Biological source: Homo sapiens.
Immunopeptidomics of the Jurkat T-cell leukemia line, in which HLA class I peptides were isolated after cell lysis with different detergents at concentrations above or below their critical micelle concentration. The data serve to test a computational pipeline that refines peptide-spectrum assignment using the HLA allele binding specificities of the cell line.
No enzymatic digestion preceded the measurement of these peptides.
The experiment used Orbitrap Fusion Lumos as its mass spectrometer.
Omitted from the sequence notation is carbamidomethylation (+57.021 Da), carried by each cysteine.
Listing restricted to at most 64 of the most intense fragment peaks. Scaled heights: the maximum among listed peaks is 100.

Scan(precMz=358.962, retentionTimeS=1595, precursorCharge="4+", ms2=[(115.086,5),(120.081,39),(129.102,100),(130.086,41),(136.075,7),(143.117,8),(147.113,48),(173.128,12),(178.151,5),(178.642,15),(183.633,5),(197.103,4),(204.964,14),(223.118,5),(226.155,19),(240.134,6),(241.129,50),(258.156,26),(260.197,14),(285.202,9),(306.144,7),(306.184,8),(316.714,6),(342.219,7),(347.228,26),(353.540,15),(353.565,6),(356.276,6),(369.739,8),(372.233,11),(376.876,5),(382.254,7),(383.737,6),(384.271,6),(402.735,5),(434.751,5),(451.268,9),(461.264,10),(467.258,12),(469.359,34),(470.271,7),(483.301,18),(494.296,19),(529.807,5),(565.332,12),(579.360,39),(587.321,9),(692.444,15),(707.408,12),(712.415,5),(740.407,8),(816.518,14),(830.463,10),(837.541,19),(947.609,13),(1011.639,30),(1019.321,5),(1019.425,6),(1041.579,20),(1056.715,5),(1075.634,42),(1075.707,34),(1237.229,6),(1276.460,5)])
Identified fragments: 120.081 [F immonium], 129.102 [y1-H2O+], 130.086 [y1-NH3+], 147.113 [y1+], 241.129 [b2-NH3+], 258.156 [b2+], 260.197 [y2+], 306.144 [AFS internal], 306.184 [b5++], 347.228 [y3+], 382.254 [RPK internal], 402.735 [y7-H2O++], 434.751 [b7++], 461.264 [b8-H2O++], 467.258 [y8-NH3++], 470.271 [b8++], 483.301 [b4+], 494.296 [y4+], 565.332 [y5+], 587.321 [b10++], 740.407 [b6+]
Hits:
1) TRPKQEKAFSLK 99%
Monoisotopic mass: 1431.8198 Da; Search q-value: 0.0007